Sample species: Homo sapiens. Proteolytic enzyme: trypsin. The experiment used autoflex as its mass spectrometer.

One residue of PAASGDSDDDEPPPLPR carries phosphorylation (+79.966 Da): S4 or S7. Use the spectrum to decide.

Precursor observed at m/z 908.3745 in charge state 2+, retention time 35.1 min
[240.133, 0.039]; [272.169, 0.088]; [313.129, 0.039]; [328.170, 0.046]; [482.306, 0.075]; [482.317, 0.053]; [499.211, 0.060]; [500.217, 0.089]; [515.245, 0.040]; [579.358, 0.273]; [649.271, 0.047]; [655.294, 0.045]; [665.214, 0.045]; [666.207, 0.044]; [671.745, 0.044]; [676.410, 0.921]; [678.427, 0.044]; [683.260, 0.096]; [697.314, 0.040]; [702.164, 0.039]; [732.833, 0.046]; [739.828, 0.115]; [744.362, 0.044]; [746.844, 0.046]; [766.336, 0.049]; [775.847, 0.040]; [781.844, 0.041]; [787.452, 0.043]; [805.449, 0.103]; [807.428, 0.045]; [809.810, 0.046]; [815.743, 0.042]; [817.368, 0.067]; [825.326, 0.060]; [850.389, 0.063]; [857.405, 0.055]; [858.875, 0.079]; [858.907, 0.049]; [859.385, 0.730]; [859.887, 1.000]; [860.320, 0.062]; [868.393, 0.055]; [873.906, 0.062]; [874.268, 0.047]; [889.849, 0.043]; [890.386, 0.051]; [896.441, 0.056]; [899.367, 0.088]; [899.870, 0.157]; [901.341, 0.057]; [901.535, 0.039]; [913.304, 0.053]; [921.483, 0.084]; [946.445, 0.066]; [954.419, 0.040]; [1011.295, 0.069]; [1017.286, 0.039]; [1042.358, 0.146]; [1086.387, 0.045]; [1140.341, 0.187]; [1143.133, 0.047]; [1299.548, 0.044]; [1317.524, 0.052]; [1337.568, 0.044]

Modification at S7 explains b6+ at 499.211 and y11+ at 1317.524; modification at S4 does not. The modification lies on S7, hence PAASGDS(+79.97)DDDEPPPLPR.

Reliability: secure, 98%
Interpreted peaks: 859.887: prec-H3PO4++ isotope, 676.410: y6+, 859.385: prec-H3PO4++, 579.358: y5+, 1140.341: b11+, 899.870: prec-H2O++ isotope, 1042.358: b11-H3PO4+, 739.828: y14-H3PO4++, 805.449: y7+, 683.260: b8-H3PO4+, 272.169: y2+, 899.367: prec-H2O++, 482.306: y4+, 1011.295: b10+, 499.211: b6+, 913.304: b10-H3PO4+, 1317.524: y11+, 666.207: b7+, 787.452: y7-H2O+, 240.133: b3+